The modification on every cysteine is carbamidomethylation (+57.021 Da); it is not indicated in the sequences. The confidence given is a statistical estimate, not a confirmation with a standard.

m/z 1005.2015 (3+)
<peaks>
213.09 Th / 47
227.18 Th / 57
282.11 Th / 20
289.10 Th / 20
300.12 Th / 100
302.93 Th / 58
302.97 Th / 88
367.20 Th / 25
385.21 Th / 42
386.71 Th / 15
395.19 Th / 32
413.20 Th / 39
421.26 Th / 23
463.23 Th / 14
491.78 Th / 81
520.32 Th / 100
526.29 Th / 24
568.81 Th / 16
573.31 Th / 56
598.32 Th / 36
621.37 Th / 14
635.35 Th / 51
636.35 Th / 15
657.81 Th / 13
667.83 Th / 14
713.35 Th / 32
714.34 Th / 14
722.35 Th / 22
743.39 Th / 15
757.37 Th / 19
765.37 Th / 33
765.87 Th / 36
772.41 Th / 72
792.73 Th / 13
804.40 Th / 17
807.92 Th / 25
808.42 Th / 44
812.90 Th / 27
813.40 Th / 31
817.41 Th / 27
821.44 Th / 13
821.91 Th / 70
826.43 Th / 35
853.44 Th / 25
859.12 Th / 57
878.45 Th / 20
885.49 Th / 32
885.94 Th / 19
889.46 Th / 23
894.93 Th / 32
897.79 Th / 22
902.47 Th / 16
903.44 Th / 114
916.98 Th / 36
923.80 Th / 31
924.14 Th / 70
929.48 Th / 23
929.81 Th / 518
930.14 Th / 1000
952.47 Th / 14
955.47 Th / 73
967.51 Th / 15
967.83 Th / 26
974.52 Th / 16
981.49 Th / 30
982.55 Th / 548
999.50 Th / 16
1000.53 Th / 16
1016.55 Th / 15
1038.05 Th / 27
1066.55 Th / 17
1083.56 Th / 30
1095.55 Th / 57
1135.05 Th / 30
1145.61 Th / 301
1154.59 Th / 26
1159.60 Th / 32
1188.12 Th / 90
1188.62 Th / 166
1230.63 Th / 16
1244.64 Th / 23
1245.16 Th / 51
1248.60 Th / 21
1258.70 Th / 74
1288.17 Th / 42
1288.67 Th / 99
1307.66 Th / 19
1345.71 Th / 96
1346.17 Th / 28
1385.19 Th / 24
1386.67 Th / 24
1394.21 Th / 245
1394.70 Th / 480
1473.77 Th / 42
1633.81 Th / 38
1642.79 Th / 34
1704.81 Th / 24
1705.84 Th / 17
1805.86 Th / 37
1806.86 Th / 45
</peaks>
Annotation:
y3 +FVR 421.26
y4 +V 520.32
y5 +D 635.35
y6 +H 772.41
y6 2+ 386.71
y7 +L 885.49
y8 +P 982.55
y8 2+ 491.78
y9 +Y 1145.61
y9 2+ 573.31
y10 +I 1258.70
y11 +S 1345.71
y12 +Q 1473.77
y13 +C 1633.81
y13 2+ 817.41
y15 2+ +KA 916.98
y16 2+ +E 981.49
y17 2+ +I 1038.05
y18 2+ +D 1095.55
y19 2+ +K 1159.60
y20 2+ +G 1188.12
y21 2+ +I 1244.64
y22 2+ +S 1288.17
y24 2+ +PD 1394.21
y24 3+ 929.81
b2 +LI 227.18
b5 +PDS 526.29
b16 2+ 878.45
y13-H2O 2+ 808.42
y24-H2O 2+ 1385.19
b6-H2O 621.37
b15-NH3 2+ 826.43
b23-NH3 2+ 1288.67
parent-NH3 3+ 999.50
int(PDS-H2O) 282.11
int(PDS) 300.12
int(IPDS) 413.20
int(PLHD) 463.23
int(PDSIGK) 598.32
y24 3+ isotope 930.14
y20 2+ isotope 1188.62
y24 2+ isotope 1394.70
Sequences that fit:
1. LIPDSIGKDIEKACQSIYPLHDVFVR 99%
Monoisotopic mass: 3012.5743 Da; Cleavages seen: 20 of 25; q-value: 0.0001; Observed mass: 3012.583 Da

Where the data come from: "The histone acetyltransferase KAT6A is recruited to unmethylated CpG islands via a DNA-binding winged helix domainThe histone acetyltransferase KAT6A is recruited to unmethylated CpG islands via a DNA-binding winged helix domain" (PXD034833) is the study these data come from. The sample under study is from Homo sapiens. Experimental condition: strain: HEK293; material: cells; extract: FLAG immunoprecipitation. Peptides were generated by digestion with trypsin. Mass spectrometer: Q Exactive HF. Fragmentation method: HCD.